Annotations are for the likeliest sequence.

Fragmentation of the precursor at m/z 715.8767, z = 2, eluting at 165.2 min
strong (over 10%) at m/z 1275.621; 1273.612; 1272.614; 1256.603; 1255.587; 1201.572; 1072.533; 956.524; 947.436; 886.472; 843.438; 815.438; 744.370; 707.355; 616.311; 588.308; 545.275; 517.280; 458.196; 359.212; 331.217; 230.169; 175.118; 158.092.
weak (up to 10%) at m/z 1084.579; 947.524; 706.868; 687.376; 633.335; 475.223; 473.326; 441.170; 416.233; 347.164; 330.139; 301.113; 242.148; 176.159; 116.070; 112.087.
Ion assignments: y1+ +R (175.118); y3+ +GD (347.164); y4+ +Q (475.223); y5+ +I (588.308); y6+ +V (687.376); y7+ +Q (815.438); y8+ +A (886.472); y10+ +GE (1072.533); b1+ +(+229.16)-E (359.212); b2+ +G (416.233); b3+ +E (545.275); b4+ +A (616.311); b5+ +Q (744.370); b6+ +V (843.438); b7+ +I (956.524); b8+ +Q (1084.579); y1-NH3+ (158.092); y3-NH3+ (330.139); y4-NH3+ (458.196); a1+ (331.217); a3+ (517.280); parent-H2O++ (706.868); parent-NH3++ (707.355); IQ internal (242.148); QGD internal (301.113); immonium R-NH3 (112.087); tag ion (230.169)
Call: (+229.16)-EGEAQVIQGDR 99%
PTMs: a TMT 6/10/11-plex tag on the N-terminus | Chemical formula: C56[13C]4H100N17[15N]O22 | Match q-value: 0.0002 | Protein match: cGMP-dependent protein kinase (CHLRE_12g493250v5, A8JDQ7) | Location: 238-248

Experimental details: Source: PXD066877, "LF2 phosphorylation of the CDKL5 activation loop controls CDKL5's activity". The sample under study is from Chlamydomonas reinhardtii. The digestion used trypsin. Fragmentation by HCD.